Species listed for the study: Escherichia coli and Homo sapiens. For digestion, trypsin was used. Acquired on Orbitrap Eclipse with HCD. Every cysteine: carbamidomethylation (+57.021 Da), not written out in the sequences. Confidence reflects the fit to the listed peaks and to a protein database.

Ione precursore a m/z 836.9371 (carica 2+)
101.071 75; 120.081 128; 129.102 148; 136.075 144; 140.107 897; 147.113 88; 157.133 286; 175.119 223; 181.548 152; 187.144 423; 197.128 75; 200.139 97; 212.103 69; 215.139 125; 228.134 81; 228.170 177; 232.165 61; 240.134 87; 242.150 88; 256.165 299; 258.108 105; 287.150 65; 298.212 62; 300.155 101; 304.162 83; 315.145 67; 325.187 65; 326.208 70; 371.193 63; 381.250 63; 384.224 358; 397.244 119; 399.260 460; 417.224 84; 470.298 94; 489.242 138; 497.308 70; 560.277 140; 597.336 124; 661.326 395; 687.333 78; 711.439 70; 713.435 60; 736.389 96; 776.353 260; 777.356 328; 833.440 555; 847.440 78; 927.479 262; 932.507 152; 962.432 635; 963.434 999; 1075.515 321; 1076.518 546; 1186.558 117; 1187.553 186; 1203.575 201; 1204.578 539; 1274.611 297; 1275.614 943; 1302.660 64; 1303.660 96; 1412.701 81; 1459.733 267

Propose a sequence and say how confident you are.
TIK[+56.0262]AQIWDTAGQER
Est. probability: 0.90

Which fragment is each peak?
101.071 -> imm(Q); 175.119 -> y1; 187.144 -> a2; 197.128 -> b2-H2O; 215.139 -> b2; 304.162 -> y2; 381.250 -> b3-H2O; 384.224 -> int K[+56.0262]AQ; 399.260 -> b3; 470.298 -> b4; 489.242 -> y4; 497.308 -> int IK[+56.0262]AQ; 560.277 -> y5; 661.326 -> y6; 711.439 -> b6; 776.353 -> y7; 962.432 -> y8; 1075.515 -> y9; 1186.558 -> y10-NH3; 1203.575 -> y10; 1274.611 -> y11

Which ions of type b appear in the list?
b2, b3, b4 and b6.

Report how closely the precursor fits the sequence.
Calc. m/z 836.9363, error +1.0 ppm.

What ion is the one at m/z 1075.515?
m/z 1075.515 is y9: the last 9 residues (IWDTAGQER), charge 1+.